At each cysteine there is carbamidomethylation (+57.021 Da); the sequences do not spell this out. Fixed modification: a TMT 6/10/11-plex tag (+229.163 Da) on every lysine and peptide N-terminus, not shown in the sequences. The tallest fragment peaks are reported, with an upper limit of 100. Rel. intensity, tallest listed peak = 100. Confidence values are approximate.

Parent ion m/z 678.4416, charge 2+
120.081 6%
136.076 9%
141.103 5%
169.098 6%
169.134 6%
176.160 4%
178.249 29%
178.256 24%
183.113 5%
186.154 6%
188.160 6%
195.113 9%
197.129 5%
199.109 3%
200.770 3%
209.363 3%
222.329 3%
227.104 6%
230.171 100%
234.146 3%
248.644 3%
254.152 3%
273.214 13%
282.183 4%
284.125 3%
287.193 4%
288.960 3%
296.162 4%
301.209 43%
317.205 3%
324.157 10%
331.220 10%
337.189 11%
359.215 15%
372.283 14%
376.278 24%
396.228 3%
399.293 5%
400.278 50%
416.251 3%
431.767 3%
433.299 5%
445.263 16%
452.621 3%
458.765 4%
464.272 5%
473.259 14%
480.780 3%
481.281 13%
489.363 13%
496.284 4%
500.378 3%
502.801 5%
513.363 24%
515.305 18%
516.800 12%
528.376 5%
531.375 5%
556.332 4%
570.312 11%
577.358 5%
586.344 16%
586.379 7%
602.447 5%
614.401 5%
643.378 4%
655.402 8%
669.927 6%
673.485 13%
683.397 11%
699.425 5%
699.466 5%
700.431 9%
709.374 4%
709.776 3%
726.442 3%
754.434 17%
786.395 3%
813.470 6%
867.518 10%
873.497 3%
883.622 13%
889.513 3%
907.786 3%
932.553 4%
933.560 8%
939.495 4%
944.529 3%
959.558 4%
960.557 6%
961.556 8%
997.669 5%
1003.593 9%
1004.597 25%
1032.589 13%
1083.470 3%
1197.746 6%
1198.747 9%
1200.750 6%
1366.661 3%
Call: ENPIALLK [high, 99%]
Formula: C57[13C]8H112N12[15N]2O16
Calculated mass: 1354.8590 Da
Precursor error: +7.1 ppm
Explained intensity: 32%
Backbone bonds with an ion: 7 of 7
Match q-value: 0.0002
Protein: Serine protease (Dhaf_3307, B8G2H5)
Location: 386-393
Species: Desulfitobacterium hafniense
Neutral mass: 1354.869 Da
Interpreted peaks: 230.171 is cleaved tag | 331.220 is a1 | 359.215 is b1 | 376.278 is y1 | 445.263 is a2 | 473.259 is b2 | 489.363 is y2 | 570.312 is b3 | 602.447 is y3 | 655.402 is a4 | 669.927 is prec-NH3²⁺ | 673.485 is y4 | 683.397 is b4 | 726.442 is a5 | 754.434 is b5 | 867.518 is b6 | 883.622 is y6 | 997.669 is y7

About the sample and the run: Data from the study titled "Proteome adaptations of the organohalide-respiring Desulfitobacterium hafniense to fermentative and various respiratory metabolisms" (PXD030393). The origin of the sample is Desulfitobacterium hafniense DCB-2. Recorded for this sample: strain: DCB-2; material: cells; extract: OFF-Gel peptide fraction; fraction: 07. Proteins were cut into peptides with trypsin. Acquisition: HCD on Orbitrap Fusion Lumos.